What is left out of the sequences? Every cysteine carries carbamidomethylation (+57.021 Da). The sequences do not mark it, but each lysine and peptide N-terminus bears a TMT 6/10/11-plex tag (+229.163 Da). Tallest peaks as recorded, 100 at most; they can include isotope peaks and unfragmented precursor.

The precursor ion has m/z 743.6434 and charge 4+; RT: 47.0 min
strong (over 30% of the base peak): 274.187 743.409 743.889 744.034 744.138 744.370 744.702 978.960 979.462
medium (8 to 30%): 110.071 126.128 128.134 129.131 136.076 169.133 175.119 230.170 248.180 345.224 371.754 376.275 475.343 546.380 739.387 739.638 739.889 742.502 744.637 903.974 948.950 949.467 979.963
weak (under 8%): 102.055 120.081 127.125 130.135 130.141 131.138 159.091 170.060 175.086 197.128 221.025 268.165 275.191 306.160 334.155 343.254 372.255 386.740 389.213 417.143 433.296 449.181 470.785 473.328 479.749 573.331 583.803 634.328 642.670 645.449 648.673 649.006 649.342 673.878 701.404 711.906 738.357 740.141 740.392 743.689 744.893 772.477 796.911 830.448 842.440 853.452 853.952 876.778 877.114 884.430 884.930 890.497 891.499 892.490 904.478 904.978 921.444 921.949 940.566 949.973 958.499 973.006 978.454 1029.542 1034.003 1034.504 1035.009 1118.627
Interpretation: LVSDMDGADGAVHAAQEIGYPVAVK (prob. 99%)
Calculated monoisotopic mass: 2970.5527 Da | Matched intensity: 22% | Cleavages seen: 9 of 24 | Neutral mass: 2970.544 Da | Residues the ladder does not order: V2-Q16, I18-G19
Peaks accounted for: 102.055 [imm. E], 110.071 [imm. H], 126.128 [reporter], 127.125 [reporter], 128.134 [reporter], 129.131 [reporter], 130.135 [reporter], 130.141 [reporter], 131.138 [reporter], 136.076 [imm. Y], 230.170 [cleaved tag], 268.165 [internal-PVA], 343.254 [b1], 371.754 [y5++], 372.255 [y5++ M+1], 376.275 [y1], 475.343 [y2], 546.380 [y3], 645.449 [y4], 739.387 [precursor-NH3++++], 739.638 [precursor-NH3++++ M+1], 739.889 [precursor-NH3++++ M+2], 740.141 [precursor-NH3++++ M+3], 884.430 [b16++], 884.930 [b16++ M+1], 948.950 [b17++], 1034.003 [b19++], 1034.504 [b19++ M+1], 1035.009 [b19++ M+2]

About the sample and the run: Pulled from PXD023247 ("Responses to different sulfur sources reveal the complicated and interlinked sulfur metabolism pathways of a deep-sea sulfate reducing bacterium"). The sample comes from Oceanidesulfovibrio marinus. The digest was prepared with trypsin. The instrument was Q Exactive Plus, and the fragmentation method was HCD.